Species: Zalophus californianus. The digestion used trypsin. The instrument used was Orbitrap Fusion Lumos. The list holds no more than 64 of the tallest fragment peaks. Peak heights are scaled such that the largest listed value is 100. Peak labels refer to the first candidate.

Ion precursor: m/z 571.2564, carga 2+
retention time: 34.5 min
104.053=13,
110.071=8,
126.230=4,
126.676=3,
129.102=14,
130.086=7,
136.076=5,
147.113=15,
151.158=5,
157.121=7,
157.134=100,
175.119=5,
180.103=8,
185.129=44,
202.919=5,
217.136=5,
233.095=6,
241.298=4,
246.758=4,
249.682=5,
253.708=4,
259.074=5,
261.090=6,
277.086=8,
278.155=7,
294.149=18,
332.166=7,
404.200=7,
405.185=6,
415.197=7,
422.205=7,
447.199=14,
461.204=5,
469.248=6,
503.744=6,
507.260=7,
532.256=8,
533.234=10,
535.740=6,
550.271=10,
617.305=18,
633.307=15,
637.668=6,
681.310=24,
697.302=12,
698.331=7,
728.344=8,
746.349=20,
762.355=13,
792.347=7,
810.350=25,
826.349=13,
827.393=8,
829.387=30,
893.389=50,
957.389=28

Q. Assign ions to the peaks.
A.
157.134: a2
893.389: y7-CH4SO
185.129: b2
957.389: y7
810.350: y6
681.310: y5
746.349: y6-CH4SO
294.149: y2
147.113: y1
129.102: y1-H2O
104.053: imm(M)
550.271: y4
533.234: y4-NH3
277.086: internal M[Oxidation]E
532.256: y4-H2O
404.200: y3-H2O
130.086: y1-NH3
422.205: y3
332.166: b3
792.347: y6-H2O
503.744: y8-CH4SO^2
405.185: y3-NH3
535.740: y8^2
261.090: internal EM
233.095: internal EM-CO
259.074: internal M[Oxidation]E-H2O
461.204: b4

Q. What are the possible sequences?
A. ALM[Oxidation]EMQQM[Oxidation]K (near certain, 98%)